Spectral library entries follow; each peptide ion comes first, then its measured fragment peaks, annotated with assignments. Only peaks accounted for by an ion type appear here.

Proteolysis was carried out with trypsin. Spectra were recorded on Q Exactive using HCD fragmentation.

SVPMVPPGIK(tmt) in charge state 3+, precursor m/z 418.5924
(159.115,100) = a2
(376.280,98) = y1
(229.103,62) = internal-PM
(546.387,45) = y3
(201.108,44) = internal-PM-28
(643.440,38) = y4
(322.224,27) = y4^2+
(252.137,25) = internal-PPG
(230.173,20) = intact tag
(370.751,20) = y5^2+
(328.172,19) = internal-VPM
(489.365,16) = y2
(740.494,15) = y5
(425.226,13) = internal-PMVP
(155.083,11) = internal-PG
(187.110,11) = b2
(579.302,8) = internal-PMVPPG
(195.115,6) = internal-PP
(167.120,4) = internal-PP-28
(359.253,3) = y1-17
(284.164,3) = b3
(169.135,2) = internal-VP-28
(104.054,2) = M immonium
(197.131,2) = internal-VP
(365.221,2) = internal-PPGI
(397.194,1) = b4-18
Confidence: very high

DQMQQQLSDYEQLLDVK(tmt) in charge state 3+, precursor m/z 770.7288
(376.279,100) = y1
(475.349,87) = y2
(590.378,69) = y3
(703.462,64) = y4
(244.095,60) = b2
(136.077,56) = Y immonium
(230.173,43) = intact tag
(240.100,33) = internal-EQ-18
(816.546,20) = y5
(101.072,19) = Q immonium
(375.137,13) = b3
(257.127,12) = internal-QQ
(293.117,11) = internal-YE
(102.056,11) = E immonium
(366.133,9) = internal-SDY
(421.177,9) = internal-YEQ
(388.169,8) = internal-QMQ
(631.256,8) = b5
(260.108,7) = internal-QM
(572.371,7) = y3-18
(759.318,6) = b6
(495.176,6) = internal-SDYE
(944.604,6) = y6
(516.227,6) = internal-QMQQ
(258.111,6) = internal-EQ
(201.126,5) = internal-LS
(872.400,5) = b7
(229.121,5) = internal-LD
(226.085,5) = b2-18
(104.054,4) = M immonium
Confidence: very high